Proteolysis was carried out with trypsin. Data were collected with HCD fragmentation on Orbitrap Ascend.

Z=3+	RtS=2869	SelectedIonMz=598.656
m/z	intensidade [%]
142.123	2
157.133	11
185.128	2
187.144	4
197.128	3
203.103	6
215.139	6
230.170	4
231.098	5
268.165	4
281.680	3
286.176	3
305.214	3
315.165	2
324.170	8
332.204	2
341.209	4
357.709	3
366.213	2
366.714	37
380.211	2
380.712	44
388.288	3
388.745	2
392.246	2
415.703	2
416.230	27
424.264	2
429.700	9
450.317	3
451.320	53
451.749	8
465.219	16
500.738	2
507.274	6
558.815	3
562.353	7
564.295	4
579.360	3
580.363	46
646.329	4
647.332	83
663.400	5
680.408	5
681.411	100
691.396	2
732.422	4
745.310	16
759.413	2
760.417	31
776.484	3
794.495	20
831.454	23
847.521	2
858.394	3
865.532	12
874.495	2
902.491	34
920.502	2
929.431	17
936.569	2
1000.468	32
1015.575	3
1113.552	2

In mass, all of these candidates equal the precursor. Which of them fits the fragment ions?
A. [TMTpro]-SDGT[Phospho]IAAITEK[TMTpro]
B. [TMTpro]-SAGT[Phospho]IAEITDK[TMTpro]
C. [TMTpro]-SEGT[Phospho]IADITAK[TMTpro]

Candidate A. For the b and y ions, the match counts are 15 for A, 2 for B and 2 for C.

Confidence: confident, 99%
Identified fragments:
- y1 +K[TMTpro], 451.320
- y2 +E, 580.363
- y3 +T, 681.411
- y3++, 341.209
- y4 +I, 794.495
- y5 +A, 865.532
- y6 +A, 936.569
- b1 +[TMTpro]-S, 392.246
- b2 +D, 507.274
- b3 +G, 564.295
- b4 +T[Phospho], 745.310
- b5 +I, 858.394
- b6 +A, 929.431
- b7 +A, 1000.468
- b8 +I, 1113.552
- y2-H2O, 562.353
- y2-H2O++, 281.680
- y3-H2O, 663.400
- y3-H2O++, 332.204
- y4-H2O, 776.484
- y4-H2O++, 388.745
- y5-H2O, 847.521
- y5-H2O++, 424.264
- b4-H3PO4, 647.332
- b5-H3PO4, 760.417
- b6-H3PO4, 831.454
- b7-H3PO4, 902.491
- b8-H3PO4, 1015.575
- int(IA-CO), 157.133
- int(IA), 185.128
- int(IT-CO), 187.144
- int(IT-H2O), 197.128
- int(TE-CO), 203.103
- int(IT), 215.139
- int(TE), 231.098
- int(AIT-H2O), 268.165
- int(AIT), 286.176
- cleaved tag, 305.214